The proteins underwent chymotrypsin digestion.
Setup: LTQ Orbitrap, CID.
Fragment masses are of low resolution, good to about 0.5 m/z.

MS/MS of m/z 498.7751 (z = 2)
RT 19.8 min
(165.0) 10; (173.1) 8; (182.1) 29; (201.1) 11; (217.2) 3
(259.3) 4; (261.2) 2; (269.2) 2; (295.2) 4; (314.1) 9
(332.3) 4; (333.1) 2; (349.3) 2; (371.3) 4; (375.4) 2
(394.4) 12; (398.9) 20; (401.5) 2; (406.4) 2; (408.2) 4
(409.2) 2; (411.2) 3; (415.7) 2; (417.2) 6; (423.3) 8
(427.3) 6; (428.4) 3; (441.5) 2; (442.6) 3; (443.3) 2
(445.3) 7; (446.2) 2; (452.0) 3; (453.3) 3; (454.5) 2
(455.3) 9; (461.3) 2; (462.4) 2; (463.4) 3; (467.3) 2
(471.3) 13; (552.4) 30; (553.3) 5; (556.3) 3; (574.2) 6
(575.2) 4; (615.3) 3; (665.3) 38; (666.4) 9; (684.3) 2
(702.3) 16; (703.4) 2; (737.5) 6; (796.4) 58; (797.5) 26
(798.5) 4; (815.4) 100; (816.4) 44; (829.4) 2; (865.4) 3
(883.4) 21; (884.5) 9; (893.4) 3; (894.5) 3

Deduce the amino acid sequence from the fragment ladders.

The 2+ precursor at m/z 498.7751 corresponds to a neutral mass of 995.536 Da.

The y-ion series, read from the C-terminus, with a start of 19.018 (water plus a proton):
y1 182.1: +163.1 = Y
y2 295.2: +113.1 = L/I
y3 423.3: +128.1 = K/Q
y4 552.4: +129.1 = E
y5 665.3: +112.9 = L/I
y6 796.4: +131.1 = M
y7 883.4: +87.0 = S
Gap from the last y ion to MH+: 113.1 = L/I

For the b series, read from the N-terminus and start from a proton (1.007):
b2 201.1: +200.1 = possibly A + E, or L/I + S, or T + V (order not shown)
b4 445.3: +244.2 = possibly D + E, or F + P, or L/I + M, or M(+15.99) + P (order not shown)
b5 574.2: +128.9 = E
b6 702.3: +128.1 = K/Q
b7 815.4: +113.1 = L/I
Subtract the last b ion from the whole peptide (MH+, less water): 163.1 = Y

Record: peptide ISMLEKIY, matched; mass 995.536 Da, calculated. Telling L from I or K from Q takes more than these masses.

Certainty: almost certain, 99%
Peak assignments:
165.0  y1-NH3
173.1  a2
182.1  y1
201.1  b2
295.2  y2
314.1  b3-H2O
398.9  y6++
417.2  a4
423.3  y3
427.3  b4-H2O
445.3  b4
446.2  b4 13C
552.4  y4
553.3  y4 13C
556.3  b5-H2O
574.2  b5
665.3  y5
666.4  y5 13C
684.3  b6-H2O
702.3  b6
703.4  b6 13C
796.4  y6
797.5  y6 13C
815.4  b7
816.4  b7 13C
865.4  y7-H2O
883.4  y7
884.5  y7 13C